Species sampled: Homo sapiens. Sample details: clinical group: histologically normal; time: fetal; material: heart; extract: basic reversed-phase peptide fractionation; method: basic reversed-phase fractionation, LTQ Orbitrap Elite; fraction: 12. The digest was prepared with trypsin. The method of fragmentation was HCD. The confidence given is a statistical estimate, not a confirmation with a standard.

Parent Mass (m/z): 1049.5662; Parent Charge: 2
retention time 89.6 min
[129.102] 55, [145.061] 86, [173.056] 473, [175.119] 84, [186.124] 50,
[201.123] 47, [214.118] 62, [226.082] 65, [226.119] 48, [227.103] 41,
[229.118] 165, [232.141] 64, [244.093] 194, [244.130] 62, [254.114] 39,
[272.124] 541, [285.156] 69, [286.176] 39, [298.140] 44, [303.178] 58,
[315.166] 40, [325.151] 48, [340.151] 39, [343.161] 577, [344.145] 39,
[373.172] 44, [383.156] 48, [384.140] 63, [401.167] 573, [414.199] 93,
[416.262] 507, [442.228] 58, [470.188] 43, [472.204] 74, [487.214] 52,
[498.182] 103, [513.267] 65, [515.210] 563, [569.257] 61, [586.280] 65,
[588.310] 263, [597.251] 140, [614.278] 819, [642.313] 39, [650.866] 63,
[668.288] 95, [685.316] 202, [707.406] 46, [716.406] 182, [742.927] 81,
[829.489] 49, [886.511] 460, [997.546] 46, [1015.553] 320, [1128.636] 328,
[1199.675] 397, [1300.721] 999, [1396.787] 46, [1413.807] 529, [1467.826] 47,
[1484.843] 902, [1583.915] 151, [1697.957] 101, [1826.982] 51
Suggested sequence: [Carbamyl]-EVENVAITALEGLKGDLAGR, 0.90
Formula: C89H152N26O32
Theoretical neutral mass: 2097.1066 Da
Mass error: +5.4 ppm
Share of listed intensity explained: 94%
Protein's organism: Homo sapiens
Precursor neutral mass: 2097.118 Da
Residues the ladder does not order: G15-D16
Fragment annotation:
- 175.119: y1
- 232.141: y2
- 303.178: y3
- 416.262: y4
- 588.310: y6
- 716.406: y7
- 829.489: y8
- 886.511: y9
- 1015.553: y10
- 1128.636: y11
- 1199.675: y12
- 1300.721: y13
- 650.866: y13++
- 1413.807: y14
- 707.406: y14++
- 1484.843: y15
- 742.927: y15++
- 1583.915: y16
- 1697.957: y17
- 1826.982: y18
- 173.056: b1
- 272.124: b2
- 401.167: b3
- 515.210: b4
- 614.278: b5
- 685.316: b6
- 997.546: y10-H2O
- 1396.787: y14-NH3
- 1467.826: y15-NH3
- 254.114: b2-H2O
- 383.156: b3-H2O
- 498.182: b4-NH3
- 597.251: b5-NH3
- 668.288: b6-NH3
- 145.061: a1
- 244.130: a2
- 373.172: a3
- 487.214: a4
- 586.280: a5
- 186.124: int KG
- 201.123: int VE-CO
- 214.118: int NV
- 226.082: int EN-H2O
- 229.118: int VE
- 244.093: int EN
- 285.156: int NVA
- 286.176: int AIT
- 325.151: int VEN-H2O
- 343.161: int VEN
- 414.199: int ENVA
- 442.228: int VENV